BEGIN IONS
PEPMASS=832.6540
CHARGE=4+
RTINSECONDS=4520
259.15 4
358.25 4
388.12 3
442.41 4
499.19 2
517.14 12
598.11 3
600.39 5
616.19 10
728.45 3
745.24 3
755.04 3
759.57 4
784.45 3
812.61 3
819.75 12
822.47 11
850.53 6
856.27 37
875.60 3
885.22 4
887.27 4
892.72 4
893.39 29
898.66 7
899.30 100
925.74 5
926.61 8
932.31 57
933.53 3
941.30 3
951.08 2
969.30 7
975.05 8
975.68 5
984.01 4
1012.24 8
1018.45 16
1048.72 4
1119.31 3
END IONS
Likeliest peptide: EM(ox)EEVETNLQEVIFDHLHATAFQGTPLGR
Conf.: 0.90
Also possible: none
Modifications: oxidation on M2
Mass error: -0.3 ppm
Explained intensity: 38%
Measured neutral mass: 3326.587 Da
Identified fragments: 932.31 y25 3+ or y17-H2O 2+ | 856.27 y23 3+ | 517.14 b4-H2O | 822.47 y22 3+ | 616.19 b5-H2O | 975.05 y26 3+ | 600.39 y6 | 442.41 y4 | 259.15 b2-H2O | 388.12 b3-H2O | 941.30 y17 2+ | 728.45 y7 | 1119.31 y20 2+

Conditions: The biological source of the sample is Magallana gigas. The sample: material: gill mitochondria. Digestion protease: trypsin. Fragmentation type: CID. Low-resolution MS/MS; allow 0.5 m/z on fragment masses.